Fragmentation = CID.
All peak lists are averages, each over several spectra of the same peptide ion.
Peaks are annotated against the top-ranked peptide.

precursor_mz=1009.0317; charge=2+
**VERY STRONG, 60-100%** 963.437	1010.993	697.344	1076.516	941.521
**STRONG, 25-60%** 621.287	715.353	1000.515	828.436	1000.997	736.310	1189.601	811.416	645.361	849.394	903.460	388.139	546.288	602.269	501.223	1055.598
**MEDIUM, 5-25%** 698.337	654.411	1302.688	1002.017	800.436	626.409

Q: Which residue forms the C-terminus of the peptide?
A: Arginine, symbol R.

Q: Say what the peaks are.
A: {"b4": 388.139, "b5": 501.223, "b6": 602.269, "y6": 621.287, "b7-18": 697.344, "b7-18 isotope": 698.337, "b7": 715.353, "y7": 736.310, "a8": 800.436, "b8-17": 811.416, "b8": 828.436, "y8": 849.394, "b9": 941.521, "y9": 963.437, "parent-17^2+": 1000.515, "y10": 1076.516, "y11": 1189.601, "y12": 1302.688}

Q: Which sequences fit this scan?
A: NSEGITLLLINLDGSSTNR (99%)

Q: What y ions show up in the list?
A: y6, y7, y8, y9, y10, y11 and y12.

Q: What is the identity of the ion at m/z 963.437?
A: The annotation at m/z 963.437 is y9, which stands for the last 9 residues (NLDGSSTNR), charge 1+.

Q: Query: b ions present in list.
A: b4, b5, b6, b7, b8 and b9.